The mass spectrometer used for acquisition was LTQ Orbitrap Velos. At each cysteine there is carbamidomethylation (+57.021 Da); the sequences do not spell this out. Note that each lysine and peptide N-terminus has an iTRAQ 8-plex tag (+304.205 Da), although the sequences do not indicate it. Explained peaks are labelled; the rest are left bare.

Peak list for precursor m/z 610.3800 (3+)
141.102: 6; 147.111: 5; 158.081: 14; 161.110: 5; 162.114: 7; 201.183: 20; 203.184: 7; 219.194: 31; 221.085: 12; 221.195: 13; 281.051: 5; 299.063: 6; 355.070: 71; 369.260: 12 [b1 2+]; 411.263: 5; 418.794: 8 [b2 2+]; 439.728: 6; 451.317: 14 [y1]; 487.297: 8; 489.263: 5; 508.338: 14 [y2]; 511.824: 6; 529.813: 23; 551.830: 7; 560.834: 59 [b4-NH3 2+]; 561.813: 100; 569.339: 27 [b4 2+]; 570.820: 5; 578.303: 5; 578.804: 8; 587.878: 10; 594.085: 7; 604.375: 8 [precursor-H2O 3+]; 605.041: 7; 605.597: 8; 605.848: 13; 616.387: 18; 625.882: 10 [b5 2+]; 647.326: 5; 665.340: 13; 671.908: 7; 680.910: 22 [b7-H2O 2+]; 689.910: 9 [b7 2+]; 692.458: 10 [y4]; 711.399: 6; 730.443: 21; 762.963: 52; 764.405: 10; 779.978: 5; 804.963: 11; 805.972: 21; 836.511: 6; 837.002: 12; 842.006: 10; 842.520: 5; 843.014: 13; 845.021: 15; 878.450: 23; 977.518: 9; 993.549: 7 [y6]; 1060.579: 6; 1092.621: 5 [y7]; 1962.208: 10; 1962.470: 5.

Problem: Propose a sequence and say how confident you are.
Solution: KVDWLAGK, 0.99

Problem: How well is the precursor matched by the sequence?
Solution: The m/z should be 610.3852 in theory, so the error is -8.6 ppm.